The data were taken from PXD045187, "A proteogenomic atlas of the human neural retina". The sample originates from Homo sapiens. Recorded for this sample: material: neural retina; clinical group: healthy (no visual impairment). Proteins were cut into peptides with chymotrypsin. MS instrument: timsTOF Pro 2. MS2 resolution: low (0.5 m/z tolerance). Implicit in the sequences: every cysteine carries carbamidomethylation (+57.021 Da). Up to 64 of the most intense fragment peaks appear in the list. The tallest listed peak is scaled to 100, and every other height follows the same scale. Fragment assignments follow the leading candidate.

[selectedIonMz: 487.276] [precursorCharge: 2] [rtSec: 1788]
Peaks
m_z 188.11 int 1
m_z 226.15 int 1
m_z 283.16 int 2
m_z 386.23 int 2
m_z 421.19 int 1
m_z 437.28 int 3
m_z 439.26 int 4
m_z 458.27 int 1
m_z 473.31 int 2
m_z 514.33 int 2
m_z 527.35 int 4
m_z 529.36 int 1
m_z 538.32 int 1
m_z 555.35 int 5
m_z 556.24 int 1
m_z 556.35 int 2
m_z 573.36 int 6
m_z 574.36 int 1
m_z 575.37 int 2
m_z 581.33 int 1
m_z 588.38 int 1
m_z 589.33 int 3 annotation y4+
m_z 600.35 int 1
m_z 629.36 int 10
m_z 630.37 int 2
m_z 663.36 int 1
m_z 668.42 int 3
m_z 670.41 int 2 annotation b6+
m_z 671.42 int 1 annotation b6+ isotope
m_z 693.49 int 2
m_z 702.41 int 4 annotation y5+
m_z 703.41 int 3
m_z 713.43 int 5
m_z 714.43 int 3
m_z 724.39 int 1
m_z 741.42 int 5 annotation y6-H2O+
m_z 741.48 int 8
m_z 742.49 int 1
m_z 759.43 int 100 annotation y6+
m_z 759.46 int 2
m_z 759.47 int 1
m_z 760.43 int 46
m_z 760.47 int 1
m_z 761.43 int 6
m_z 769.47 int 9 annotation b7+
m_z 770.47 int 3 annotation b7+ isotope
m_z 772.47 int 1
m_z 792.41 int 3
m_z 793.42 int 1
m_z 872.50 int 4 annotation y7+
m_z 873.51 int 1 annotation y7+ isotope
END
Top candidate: TIGLREVW, high, 99%
Molecular formula: C45H72N12O12
Intensity explained: 48%
Backbone bonds with an ion: 6 of 7
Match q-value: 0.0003
Observed mass: 972.537 Da
Termini: one end was not made by the enzyme